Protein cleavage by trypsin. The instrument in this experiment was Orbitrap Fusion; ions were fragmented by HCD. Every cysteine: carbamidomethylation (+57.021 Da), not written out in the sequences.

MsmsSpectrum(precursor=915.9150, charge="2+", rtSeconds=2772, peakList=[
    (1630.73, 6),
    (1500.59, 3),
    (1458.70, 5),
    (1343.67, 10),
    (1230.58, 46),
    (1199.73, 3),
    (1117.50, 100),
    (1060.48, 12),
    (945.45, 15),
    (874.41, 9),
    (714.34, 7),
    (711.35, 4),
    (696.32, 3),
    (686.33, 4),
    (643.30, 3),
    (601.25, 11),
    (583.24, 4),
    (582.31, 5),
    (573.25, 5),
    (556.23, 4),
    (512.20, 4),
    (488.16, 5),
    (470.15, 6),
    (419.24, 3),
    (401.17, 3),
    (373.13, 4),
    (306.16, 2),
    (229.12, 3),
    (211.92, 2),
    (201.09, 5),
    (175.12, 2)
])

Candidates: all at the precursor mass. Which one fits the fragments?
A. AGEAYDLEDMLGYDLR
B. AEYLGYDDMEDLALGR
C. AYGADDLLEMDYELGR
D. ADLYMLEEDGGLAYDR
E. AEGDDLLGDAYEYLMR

E
A count of matched b and y ions gives 1 for A, 3 for B, 1 for C, 1 for D and 18 for E.

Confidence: secure
Explained peaks: 1117.50 y9; 1230.58 y10; 945.45 y7; 1060.48 y8; 601.25 b6; 1343.67 y11; 874.41 y6; 714.34 b7; 1630.73 y14; 470.15 b5-H2O; 573.25 a6; 1458.70 y12; 201.09 b2; 488.16 b5; 582.31 y4; 711.35 y5; 373.13 b4; 583.24 b6-H2O; 419.24 y3; 401.17 GDDL internal; 696.32 b7-H2O; 229.12 DL internal; 306.16 y2; 175.12 y1